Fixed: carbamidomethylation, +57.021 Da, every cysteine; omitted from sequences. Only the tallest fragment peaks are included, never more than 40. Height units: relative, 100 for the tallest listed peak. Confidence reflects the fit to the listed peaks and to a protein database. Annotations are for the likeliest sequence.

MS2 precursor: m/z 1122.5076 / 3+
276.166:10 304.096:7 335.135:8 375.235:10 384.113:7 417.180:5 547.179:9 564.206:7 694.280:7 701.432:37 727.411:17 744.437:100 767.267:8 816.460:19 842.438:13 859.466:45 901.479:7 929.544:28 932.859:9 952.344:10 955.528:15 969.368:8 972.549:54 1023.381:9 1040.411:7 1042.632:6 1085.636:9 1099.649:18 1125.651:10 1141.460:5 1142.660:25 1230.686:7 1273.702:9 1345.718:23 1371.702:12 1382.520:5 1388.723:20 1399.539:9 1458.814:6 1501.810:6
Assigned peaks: y2 = 276.166; internal-DMG = 304.096; internal-GNY = 335.135; y3 = 375.235; b5-NH3 = 384.113; internal-IDMG = 417.180; b6-NH3 = 547.179; b6 = 564.206; y6-NH3 = 727.411; y6 = 744.437; b8-NH3 = 767.267; y7-NH3 = 842.438; y7 = 859.466; b10-NH3 = 952.344; y8-NH3 = 955.528; b10 = 969.368; y8 = 972.549; b11-NH3 = 1023.381; b11 = 1040.411; y9 = 1085.636; b12 = 1141.460; y10 = 1142.660; y11 = 1273.702; y12-NH3 = 1371.702; b14-NH3 = 1382.520; y12 = 1388.723; b14 = 1399.539; y13 = 1501.810
Assignment: GGDGNYGYNAATEEYGNMIDMGILDPTK[Carbamyl]VTR (0.90)
Modified residues: carbamylation on K28
Formula: C142H217N39O52S2
Monoisotopic mass: 3364.4976 Da
Error: +1.0 ppm
Explained intensity: 72%
Bonds covered: 15 of 30
Order taken from the database: G1-Y6, G7-A10, Y15-M18, P26-K28, T30-R31

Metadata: Protease: trypsin. Data were collected with HCD fragmentation on Q Exactive.